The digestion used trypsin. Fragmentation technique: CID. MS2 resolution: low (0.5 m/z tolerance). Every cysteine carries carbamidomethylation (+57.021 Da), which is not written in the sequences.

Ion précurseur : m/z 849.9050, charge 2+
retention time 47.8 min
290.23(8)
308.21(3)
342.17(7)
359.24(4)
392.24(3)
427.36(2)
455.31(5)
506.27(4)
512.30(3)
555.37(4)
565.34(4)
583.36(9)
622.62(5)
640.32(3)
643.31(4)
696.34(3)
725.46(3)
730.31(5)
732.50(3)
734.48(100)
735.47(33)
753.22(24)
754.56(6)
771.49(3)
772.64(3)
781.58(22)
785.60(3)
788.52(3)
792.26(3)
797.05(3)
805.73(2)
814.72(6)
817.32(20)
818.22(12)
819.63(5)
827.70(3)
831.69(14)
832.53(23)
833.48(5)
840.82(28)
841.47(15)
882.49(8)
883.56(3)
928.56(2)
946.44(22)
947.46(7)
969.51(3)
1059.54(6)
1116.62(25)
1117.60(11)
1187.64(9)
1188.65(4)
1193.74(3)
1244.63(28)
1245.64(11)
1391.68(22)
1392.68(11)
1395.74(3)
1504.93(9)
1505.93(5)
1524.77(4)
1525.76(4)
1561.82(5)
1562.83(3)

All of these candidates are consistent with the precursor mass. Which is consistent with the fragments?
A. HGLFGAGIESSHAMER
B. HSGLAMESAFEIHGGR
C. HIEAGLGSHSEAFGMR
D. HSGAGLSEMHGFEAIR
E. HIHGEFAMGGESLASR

A, i.e. HGLFGAGIESSHAMER. Number of matched b and y ions: 26 for A, 4 for B, 4 for C, 4 for D and 5 for E.

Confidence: almost certain
Marked peaks:
ion	m/z
y4	506.27
y5 +H	643.31
y6 +S	730.31
y7 +S	817.32
y8 +E	946.44
y9 +I	1059.54
y10 +G	1116.62
y11 +A	1187.64
y12 +G	1244.63
y13 +F	1391.68
y13^2	696.34
y14 +L	1504.93
y14^2	753.22
y15 +G	1561.82
y15^2	781.58
b3 +HGL	308.21
b4 +F	455.31
b5 +G	512.30
b6 +A	583.36
b7 +G	640.32
b9 +IE	882.49
b10 +S	969.51
b12 +SH	1193.74
b14 +AM	1395.74
b15 +E	1524.77
y8-H2O	928.56
b3-H2O	290.23
b6-H2O	565.34
a4	427.36
a6	555.37
a8	725.46
p-H2O^2	840.82
y7 13C	818.22
b9 13C	883.56
y8 13C	947.46
y10 13C	1117.60
y11 13C	1188.65
y12 13C	1245.64
y13 13C	1392.68
y14 13C	1505.93
b15 13C	1525.76
y15 13C	1562.83